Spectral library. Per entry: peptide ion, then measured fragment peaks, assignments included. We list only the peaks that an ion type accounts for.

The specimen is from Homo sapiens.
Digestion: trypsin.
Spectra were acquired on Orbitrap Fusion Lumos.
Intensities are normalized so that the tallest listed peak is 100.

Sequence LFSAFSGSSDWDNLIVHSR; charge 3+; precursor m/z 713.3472
- [175.12, 12] <y1>
- [233.16, 100] <a2>
- [261.16, 26] <b2>
- [262.15, 23] <y2>
- [288.14, 15] <FSA-H2O internal>
- [306.14, 16] <FSA internal>
- [348.19, 18] <b3>
- [399.21, 45] <y3>
- [401.22, 16] <b4-H2O>
- [498.28, 78] <y4>
- [611.36, 38] <y5>
- [838.49, 39] <y7>
- [939.44, 19] <y17++>
- [953.52, 33] <y8>
- [1139.59, 44] <y9>
- [1572.76, 26] <y14>
Estimated confidence: 99%

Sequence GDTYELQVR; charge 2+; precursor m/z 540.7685
- [136.08, 31] <immonium Y>
- [145.06, 4] <a2>
- [173.06, 5] <b2>
- [175.12, 26] <y1>
- [237.12, 24] <TY-CO internal>
- [247.11, 6] <TY-H2O internal>
- [256.09, 9] <b3-H2O>
- [257.16, 4] <y2-NH3>
- [265.12, 11] <TY internal>
- [274.10, 13] <b3>
- [274.19, 12] <y2>
- [402.25, 17] <y3>
- [419.16, 4] <b4-H2O>
- [445.74, 5] <y7-H2O++>
- [503.25, 5] <y8-H2O++>
- [515.33, 58] <y4>
- [531.76, 6] <precursor-H2O++>
- [626.36, 7] <y5-H2O>
- [644.37, 100] <y5>
- [807.44, 59] <y6>
- [908.48, 15] <y7>
Estimated confidence: 99%

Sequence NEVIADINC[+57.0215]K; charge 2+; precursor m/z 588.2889
- [129.10, 9] <y1-H2O>
- [147.11, 6] <y1>
- [185.16, 7] <VI-CO internal>
- [213.16, 5] <VI internal>
- [216.10, 53] <a2>
- [226.08, 30] <b2-H2O>
- [229.12, 5] <EV internal>
- [244.09, 100] <b2>
- [275.08, 6] <NC[+57.0215] internal>
- [300.15, 7] <IAD internal>
- [307.14, 27] <y2>
- [325.15, 6] <y5++>
- [326.13, 11] <b3-NH3>
- [343.16, 75] <b3>
- [399.22, 5] <VIAD internal>
- [404.16, 10] <y3-NH3>
- [421.19, 37] <y3>
- [534.27, 32] <y4>
- [579.28, 5] <precursor-H2O++>
- [649.30, 28] <y5>
- [703.31, 5] <y6-NH3>
- [720.33, 81] <y6>
- [833.41, 94] <y7>
- [932.48, 58] <y8>
Estimated confidence: 99%

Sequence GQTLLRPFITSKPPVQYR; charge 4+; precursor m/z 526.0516
- [169.06, 22] <b2-NH3>
- [175.12, 6] <y1>
- [186.09, 21] <b2>
- [216.13, 17] <SK internal>
- [287.13, 5] <b3>
- [331.68, 7] <y5++>
- [380.21, 67] <y6++>
- [414.24, 7] <TSKP internal>
- [484.32, 6] <TLLR internal>
- [513.30, 7] <b5>
- [538.30, 7] <y9++>
- [565.31, 5] <y4>
- [568.00, 12] <y14+++>
- [568.33, 15] <y14+++ M+1>
- [605.69, 6] <y15+++>
- [639.37, 10] <y16+++>
- [639.71, 16] <y16+++ M+1>
- [662.36, 44] <y5>
- [742.38, 5] <y6-NH3>
- [759.41, 100] <y6>
- [887.51, 5] <y7>
- [974.54, 7] <y8>
- [1075.58, 5] <y9>
Estimated confidence: 99%